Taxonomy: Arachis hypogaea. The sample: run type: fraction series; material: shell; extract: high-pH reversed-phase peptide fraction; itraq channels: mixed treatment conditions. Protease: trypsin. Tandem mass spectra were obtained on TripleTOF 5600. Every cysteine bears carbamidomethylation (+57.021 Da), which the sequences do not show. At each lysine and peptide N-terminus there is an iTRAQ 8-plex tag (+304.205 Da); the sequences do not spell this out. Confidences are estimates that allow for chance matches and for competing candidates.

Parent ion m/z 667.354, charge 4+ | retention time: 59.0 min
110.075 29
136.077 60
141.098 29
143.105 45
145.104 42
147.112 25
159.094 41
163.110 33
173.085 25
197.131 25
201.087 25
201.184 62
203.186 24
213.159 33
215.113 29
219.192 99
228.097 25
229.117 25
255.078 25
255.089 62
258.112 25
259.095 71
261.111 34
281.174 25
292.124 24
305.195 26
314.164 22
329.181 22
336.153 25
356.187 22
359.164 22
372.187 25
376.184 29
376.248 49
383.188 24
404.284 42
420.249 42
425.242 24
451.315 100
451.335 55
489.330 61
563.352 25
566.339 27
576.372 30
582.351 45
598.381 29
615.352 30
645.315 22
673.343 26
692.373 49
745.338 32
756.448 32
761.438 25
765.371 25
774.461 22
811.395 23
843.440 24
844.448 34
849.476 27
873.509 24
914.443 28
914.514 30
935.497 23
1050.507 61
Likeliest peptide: ALSPTVLQAAFNVDSGVEQLFR
How sure: 0.90
Chemical formula: C113[13C]7H192N31[15N]O36 | Explained intensity: 15% | Cleavages seen: 7 of 21 | Precursor neutral mass: 2665.387 Da | Residues the ladder does not order: P4-T5, V6-V13, S15-V17, E18-R22
Marked peaks: 692.373 y5 | 935.497 y8 | 1050.507 y9 | 376.248 b1 | 489.330 b2 | 576.372 b3 | 774.461 b5 | 756.448 b5-H2O